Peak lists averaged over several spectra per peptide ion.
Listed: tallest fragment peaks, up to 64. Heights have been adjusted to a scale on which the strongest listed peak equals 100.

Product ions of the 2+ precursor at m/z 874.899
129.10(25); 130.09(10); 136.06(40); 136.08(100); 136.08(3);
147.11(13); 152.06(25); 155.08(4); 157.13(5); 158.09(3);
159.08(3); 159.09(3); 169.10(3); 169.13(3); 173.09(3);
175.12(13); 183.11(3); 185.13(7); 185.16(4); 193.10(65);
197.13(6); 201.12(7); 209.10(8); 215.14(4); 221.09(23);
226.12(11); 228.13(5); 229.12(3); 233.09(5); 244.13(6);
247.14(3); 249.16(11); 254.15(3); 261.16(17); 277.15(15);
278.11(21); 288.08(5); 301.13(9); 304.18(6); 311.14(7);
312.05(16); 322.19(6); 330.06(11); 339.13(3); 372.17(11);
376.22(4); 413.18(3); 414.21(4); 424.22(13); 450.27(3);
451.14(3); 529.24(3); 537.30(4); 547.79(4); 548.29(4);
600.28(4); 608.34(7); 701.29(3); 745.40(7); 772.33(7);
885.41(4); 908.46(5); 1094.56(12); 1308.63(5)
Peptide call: GYGYGDDIYHAIYNK [near certain]
Modified residues: none
Elemental formula: C81H109N19O25
Calculated monoisotopic mass: 1747.7842 Da
Order not fixed by the main ion series: G1-Y2, G5-I8
Peaks accounted for:
129.10(25) <y1-H2O>; 130.09(10) <y1-NH3>; 136.06(40) <unassigned>; 136.08(100) <Y immonium>; 136.08(3) <unassigned>;
147.11(13) <y1>; 152.06(25) <unassigned>; 155.08(4) <unassigned>; 157.13(5) <int(AI-CO)>; 158.09(3) <unassigned>;
159.08(3) <unassigned>; 159.09(3) <unassigned>; 169.10(3) <unassigned>; 169.13(3) <unassigned>; 173.09(3) <unassigned>;
175.12(13) <unassigned>; 183.11(3) <unassigned>; 185.13(7) <int(AI)>; 185.16(4) <unassigned>; 193.10(65) <a2>;
197.13(6) <unassigned>; 201.12(7) <int(DI-CO)>; 209.10(8) <int(HA)>; 215.14(4) <unassigned>; 221.09(23) <b2>;
226.12(11) <unassigned>; 228.13(5) <unassigned>; 229.12(3) <int(DI)>; 233.09(5) <unassigned>; 244.13(6) <y2-NH3>;
247.14(3) <unassigned>; 249.16(11) <int(IY-CO)>; 254.15(3) <unassigned>; 261.16(17) <y2>; 277.15(15) <int(IY)>;
278.11(21) <b3>; 288.08(5) <int(GDD)>; 301.13(9) <int(YH)>; 304.18(6) <unassigned>; 311.14(7) <unassigned>;
312.05(16) <unassigned>; 322.19(6) <int(HAI)>; 330.06(11) <unassigned>; 339.13(3) <unassigned>; 372.17(11) <int(YHA)>;
376.22(4) <unassigned>; 413.18(3) <unassigned>; 414.21(4) <int(IYH)>; 424.22(13) <y3>; 450.27(3) <unassigned>;
451.14(3) <int(YGDD)>; 529.24(3) <int(DIYH)>; 537.30(4) <y4>; 547.79(4) <unassigned>; 548.29(4) <unassigned>;
600.28(4) <unassigned>; 608.34(7) <y5>; 701.29(3) <unassigned>; 745.40(7) <y6>; 772.33(7) <unassigned>;
885.41(4) <unassigned>; 908.46(5) <y7>; 1094.56(12) <unassigned>; 1308.63(5) <y11>

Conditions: Sample: Escherichia coli. Ions fragmented via HCD.